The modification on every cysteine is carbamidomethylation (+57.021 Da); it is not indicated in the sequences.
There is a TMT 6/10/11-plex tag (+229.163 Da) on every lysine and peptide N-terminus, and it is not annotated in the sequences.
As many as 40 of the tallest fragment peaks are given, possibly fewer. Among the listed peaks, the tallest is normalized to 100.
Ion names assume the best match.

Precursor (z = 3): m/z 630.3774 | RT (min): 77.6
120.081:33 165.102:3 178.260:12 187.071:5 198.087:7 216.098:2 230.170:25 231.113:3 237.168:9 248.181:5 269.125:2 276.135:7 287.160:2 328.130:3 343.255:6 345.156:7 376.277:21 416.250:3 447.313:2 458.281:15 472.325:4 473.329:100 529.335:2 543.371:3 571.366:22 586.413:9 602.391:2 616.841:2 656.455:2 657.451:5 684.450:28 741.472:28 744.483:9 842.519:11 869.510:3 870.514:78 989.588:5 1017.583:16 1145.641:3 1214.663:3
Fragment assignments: y1 +K = 376.277, y2 +P = 473.329, y2++ = 237.168, y3 +L = 586.413, y4 +A = 657.451, y5 +S = 744.483, b1 +I = 343.255, b2 +D = 458.281, b3 +L = 571.366, b4 +L = 684.450, b5 +G = 741.472, b6 +E = 870.514, b7 +F = 1017.583, b8 +Q = 1145.641, b9-H2O = 1214.663, a3 = 543.371, a4 = 656.455, a6 = 842.519, a7 = 989.588, internal-GE = 187.071, internal-QS-H2O = 198.087, internal-QS = 216.098, internal-FQ = 276.135, imm F = 120.081, whole tag = 230.170
Leading candidate: IDLLGEFQSALPK (firm, 99%)
Mods: only the fixed ones | Chemical formula: C82[13C]8H147N17[15N]2O24 | Theoretical neutral mass: 1888.1075 Da | Explained intensity: 89% | Cleavages seen: 12 of 12 | Neutral mass: 1888.110 Da | Order not shown by the fragments: none

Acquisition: This sample is of Cricetulus griseus origin. Sample conditions: tmt channels: CHO-K1-IgG cells, CHL-YN-IgG cells, lung tissue (triplicates); fraction: 24. Protease used: trypsin. The mass spectrometer used was Orbitrap Fusion Lumos, with HCD as the fragmentation method.